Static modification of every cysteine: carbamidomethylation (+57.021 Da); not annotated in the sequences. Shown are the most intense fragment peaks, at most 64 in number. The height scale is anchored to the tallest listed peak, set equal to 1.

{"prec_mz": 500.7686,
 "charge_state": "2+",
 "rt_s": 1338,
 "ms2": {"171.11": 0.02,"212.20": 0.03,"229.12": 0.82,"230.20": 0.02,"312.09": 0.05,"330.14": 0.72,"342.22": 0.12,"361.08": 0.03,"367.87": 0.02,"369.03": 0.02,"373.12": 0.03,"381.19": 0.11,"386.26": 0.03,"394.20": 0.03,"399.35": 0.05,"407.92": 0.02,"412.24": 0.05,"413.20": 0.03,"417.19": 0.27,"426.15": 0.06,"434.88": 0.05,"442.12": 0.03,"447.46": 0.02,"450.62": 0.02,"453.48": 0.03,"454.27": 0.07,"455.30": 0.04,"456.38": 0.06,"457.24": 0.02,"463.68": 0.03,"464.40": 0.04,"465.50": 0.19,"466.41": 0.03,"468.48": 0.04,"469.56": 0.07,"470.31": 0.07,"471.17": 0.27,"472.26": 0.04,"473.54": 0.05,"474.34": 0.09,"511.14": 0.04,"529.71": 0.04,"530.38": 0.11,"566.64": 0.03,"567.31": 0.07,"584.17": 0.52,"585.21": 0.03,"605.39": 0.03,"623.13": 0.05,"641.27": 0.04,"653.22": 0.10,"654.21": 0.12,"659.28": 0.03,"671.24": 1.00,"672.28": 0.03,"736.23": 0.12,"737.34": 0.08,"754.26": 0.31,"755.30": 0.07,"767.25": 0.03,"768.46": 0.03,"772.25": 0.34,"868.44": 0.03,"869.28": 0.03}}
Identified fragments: {"y3": 330.14, "y4": 417.19, "y5": 530.38, "y6": 659.28, "b3": 342.22, "b4": 471.17, "b5": 584.17, "b6": 671.24, "y6-H2O": 641.27, "y8-H2O": 868.44, "b5-NH3": 567.31, "b6-H2O": 653.22, "b6-NH3": 654.21, "b7-H2O": 754.26, "y2 or b2": 229.12, "y7 or b7": 772.25, "b4 isotope": 472.26, "b5 isotope": 585.21, "b6 isotope": 672.28}
What it could be:
- NNLELSTPL, confident, 99%
Mods: none
Chemical formula: C43H73N11O16
Monoisotopic mass: 999.5237 Da
Matched intensity: 70%
Bonds covered: 4 of 8
Source protein: Vitamin K-dependent protein S (PROS1, P07225)
Species: Homo sapiens
Precursor neutral mass: 999.523 Da
Specificity: one end was not made by the enzyme

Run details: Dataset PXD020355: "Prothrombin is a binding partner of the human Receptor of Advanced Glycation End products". Sample organism: Homo sapiens. Sample details: material: plasma; extract: pull-down eluate, SDS-PAGE gel band, trypsin and chymotrypsin in-gel digest; fraction: gel spot 63. Proteins were cut into peptides with trypsin. Mass spectrometer LTQ Orbitrap, fragmentation CID. MS2 resolution: low (0.5 m/z tolerance).